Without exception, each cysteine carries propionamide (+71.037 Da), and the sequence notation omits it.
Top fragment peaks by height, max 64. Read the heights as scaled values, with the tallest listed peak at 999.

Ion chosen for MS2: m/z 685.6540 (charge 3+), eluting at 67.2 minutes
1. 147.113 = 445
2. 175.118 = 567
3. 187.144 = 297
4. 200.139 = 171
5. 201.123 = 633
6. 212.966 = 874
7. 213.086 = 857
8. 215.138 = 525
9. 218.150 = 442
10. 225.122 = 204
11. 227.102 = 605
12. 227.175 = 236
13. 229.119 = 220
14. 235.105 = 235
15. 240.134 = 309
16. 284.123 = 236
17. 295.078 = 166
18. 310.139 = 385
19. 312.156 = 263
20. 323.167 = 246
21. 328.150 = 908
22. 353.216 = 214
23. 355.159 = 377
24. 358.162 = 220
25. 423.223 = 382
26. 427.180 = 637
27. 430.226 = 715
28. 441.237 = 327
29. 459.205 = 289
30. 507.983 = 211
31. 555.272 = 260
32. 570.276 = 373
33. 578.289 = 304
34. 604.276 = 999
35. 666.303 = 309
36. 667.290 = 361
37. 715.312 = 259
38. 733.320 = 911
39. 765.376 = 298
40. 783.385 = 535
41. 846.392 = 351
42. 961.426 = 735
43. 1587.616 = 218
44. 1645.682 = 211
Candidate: GPSVDVEVPDVDLECPDAK
Confidence in the match: 90%
Mods: only the fixed ones; Theoretical neutral mass: 2053.9514 Da; Mass error: -5.5 ppm; Explained intensity: 53%; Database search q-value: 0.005; Protein: AHNAK nucleoprotein (AHNAK, A0A3Q1NE82); Organism: Bos taurus; Neutral mass: 2053.940 Da
Peak annotations:
y5+	604.28
y6+	733.32
int. PD	213.09
y8+	961.43
y4+	430.23
int. PDVD	427.18
y2-NH3+	201.12
b8+	783.39
y1+	147.11
y2+	218.15
y7+	846.39
b7-H2O+	666.30
b8-H2O+	765.38
int. VPD	312.16
b6+	555.27
y6-H2O+	715.31
b4-H2O+	323.17
int. PDA	284.12
int. VE	229.12
y6-H2O++	358.16
y2-H2O+	200.14

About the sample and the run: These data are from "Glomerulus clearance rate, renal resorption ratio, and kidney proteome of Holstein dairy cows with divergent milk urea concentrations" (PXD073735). Origin (species): Bos taurus. Sample conditions: strain: German Holstein; material: kidney cortex and medulla; medium: total mixed ration, 15% crude protein. Protease used: trypsin. Mass spectrometer used: Q Exactive HF.